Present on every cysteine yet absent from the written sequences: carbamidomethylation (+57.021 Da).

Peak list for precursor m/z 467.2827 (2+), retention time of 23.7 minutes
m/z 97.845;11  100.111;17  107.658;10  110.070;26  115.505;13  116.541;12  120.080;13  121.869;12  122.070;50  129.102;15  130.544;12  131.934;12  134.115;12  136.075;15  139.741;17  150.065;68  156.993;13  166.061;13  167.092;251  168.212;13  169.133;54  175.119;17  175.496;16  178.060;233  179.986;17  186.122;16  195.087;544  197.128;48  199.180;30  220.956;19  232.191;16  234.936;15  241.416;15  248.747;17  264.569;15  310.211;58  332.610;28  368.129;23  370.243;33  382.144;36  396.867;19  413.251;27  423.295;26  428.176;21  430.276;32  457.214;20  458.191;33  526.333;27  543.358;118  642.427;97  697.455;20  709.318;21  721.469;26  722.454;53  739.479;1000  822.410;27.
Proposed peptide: GHPVLLNR(me2)
Confidence: 0.80
Peak identities:
110.070  imm(H)
167.092  a2+
169.133  PV-CO internal
186.122  y1-NH3+
195.087  b2+
197.128  PV internal
310.211  PVL internal
370.243  y6++
413.251  y3-NH3+
423.295  PVLL internal
430.276  y3+
526.333  y4-NH3+
543.358  y4+
642.427  y5+
722.454  y6-NH3+
739.479  y6+

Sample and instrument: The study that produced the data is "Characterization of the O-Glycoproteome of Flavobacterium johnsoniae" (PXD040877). The sample under study is from Flavobacterium johnsoniae UW101. The sample: strain: UW101; material: soluble fraction; extract: SDS-PAGE gel bands, trypsin digest. The proteins had been digested by trypsin. The instrument in this experiment was Orbitrap Fusion Lumos.